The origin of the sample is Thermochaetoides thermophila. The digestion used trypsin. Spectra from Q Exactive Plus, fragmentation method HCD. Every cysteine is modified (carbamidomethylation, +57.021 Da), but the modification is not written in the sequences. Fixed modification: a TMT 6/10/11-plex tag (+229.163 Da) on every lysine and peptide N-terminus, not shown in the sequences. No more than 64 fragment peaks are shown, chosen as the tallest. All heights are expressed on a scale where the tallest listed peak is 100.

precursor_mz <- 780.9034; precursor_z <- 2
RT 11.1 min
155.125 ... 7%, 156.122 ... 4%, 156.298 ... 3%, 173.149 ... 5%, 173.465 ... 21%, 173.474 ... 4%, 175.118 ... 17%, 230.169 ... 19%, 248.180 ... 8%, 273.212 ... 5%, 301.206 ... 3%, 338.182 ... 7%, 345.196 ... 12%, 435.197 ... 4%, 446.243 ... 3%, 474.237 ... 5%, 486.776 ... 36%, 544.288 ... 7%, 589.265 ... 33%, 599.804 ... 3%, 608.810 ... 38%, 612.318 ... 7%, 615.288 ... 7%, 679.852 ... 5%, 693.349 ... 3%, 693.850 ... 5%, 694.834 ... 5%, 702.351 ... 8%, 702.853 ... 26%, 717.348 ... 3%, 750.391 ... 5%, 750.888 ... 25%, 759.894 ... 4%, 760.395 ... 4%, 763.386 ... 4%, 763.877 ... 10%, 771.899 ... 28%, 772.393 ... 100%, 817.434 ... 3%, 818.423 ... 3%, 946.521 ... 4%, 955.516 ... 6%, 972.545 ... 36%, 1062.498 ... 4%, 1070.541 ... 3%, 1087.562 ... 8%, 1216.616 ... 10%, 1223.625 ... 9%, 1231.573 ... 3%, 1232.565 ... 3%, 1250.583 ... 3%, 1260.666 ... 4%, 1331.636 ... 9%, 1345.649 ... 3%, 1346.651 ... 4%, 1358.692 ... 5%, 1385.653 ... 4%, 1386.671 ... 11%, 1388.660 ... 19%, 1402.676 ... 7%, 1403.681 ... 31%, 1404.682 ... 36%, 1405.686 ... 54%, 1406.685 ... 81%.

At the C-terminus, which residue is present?
The residue is arginine (R).

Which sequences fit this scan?
  DEDKYNYR (confident)

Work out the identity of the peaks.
[(175.118, "y1"), (230.169, "cleaved tag"), (338.182, "y2"), (345.196, "b1"), (435.197, "y3-NH3"), (446.243, "a2"), (474.237, "b2"), (486.776, "y5^2"), (544.288, "y6^2"), (589.265, "b3"), (599.804, "y7-H2O^2"), (608.810, "y7^2"), (612.318, "b6^2"), (615.288, "y4"), (693.850, "b7^2"), (750.391, "DKYN internal"), (771.899, "precursor-H2O^2"), (772.393, "precursor-NH3^2"), (946.521, "b4"), (955.516, "y5-NH3"), (972.545, "y5"), (1070.541, "y6-NH3"), (1087.562, "y6"), (1216.616, "y7"), (1223.625, "b6")]